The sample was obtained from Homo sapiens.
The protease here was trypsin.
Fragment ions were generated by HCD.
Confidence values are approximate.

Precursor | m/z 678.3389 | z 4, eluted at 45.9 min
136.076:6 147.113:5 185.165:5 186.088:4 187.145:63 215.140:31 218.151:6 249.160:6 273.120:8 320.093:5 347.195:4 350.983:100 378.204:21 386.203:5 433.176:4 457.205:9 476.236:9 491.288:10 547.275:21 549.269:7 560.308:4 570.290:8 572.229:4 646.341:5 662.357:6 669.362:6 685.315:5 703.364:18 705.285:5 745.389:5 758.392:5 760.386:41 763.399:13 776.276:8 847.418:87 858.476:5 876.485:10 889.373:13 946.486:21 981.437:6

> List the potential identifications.
TIYISGQIGM(+15.99)DPSSGQLVSGGVAEEAK (prob. 99%)

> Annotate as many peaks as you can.
y9 847.418; a2 187.145; y8 760.386; b2 215.140; b3 378.204; y5 547.275; y10 946.486; y7 703.364; b7 763.399; b8 876.485; b4 491.288; y4 476.236; internal PSSGQ 457.205; internal PSSGQL 570.290; internal SGQ 273.120; imm. Y 136.076; y2 218.151; internal GM(+15.99)D 320.093; b7-H2O 745.389; y1 147.113; internal ISGQ 386.203; b8-H2O 858.476; y6 646.341; y16 2+ 758.392; internal IGM(+15.99)D 433.176; b5-H2O 560.308; y3 347.195; internal GQ 186.088

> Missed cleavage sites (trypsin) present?
No missed cleavages.